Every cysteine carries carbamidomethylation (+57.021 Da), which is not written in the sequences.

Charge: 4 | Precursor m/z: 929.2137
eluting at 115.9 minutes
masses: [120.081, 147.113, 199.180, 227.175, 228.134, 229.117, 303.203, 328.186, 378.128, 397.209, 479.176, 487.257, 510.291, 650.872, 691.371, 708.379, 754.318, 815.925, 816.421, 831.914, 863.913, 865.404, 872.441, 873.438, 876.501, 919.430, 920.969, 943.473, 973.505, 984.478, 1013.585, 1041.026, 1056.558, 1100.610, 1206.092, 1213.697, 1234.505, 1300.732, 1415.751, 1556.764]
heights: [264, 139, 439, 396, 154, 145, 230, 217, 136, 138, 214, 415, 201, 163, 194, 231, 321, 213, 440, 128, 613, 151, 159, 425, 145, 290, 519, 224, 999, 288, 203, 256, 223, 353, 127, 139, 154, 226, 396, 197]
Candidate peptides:
1) IIETATGADALTFDDVLLQPGHSEVM[Oxidation]PGQTNISTR [90%]
Chemical formula: C159H257N43O57S
Explained intensity: 55%
Bond coverage: 9 of 34
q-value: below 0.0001
Assignments:
* 691.37 = y6
* 973.51 = y9 +PGQ
* 487.26 = y9^2+
* 863.91 = y16^2+
* 984.48 = y18^2+ +LQ
* 1041.03 = y19^2+ +L
* 227.18 = b2 +II
* 872.44 = b9
* 943.47 = b10 +A
* 1056.56 = b11 +L
* 831.91 = y16-CH4SO^2+
* 919.43 = y17-NH3^2+
* 510.29 = b5-H2O
* 199.18 = a2
* 228.13 = int. NI
* 229.12 = int. EV
* 328.19 = int. DVL
* 378.13 = int. FDD
* 479.18 = int. TFDD
* 120.08 = immonium F

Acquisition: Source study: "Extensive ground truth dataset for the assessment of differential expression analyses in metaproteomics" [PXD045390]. Proteins were proteolysed with trypsin. The instrument was Orbitrap Exploris 480, and the fragmentation method was HCD.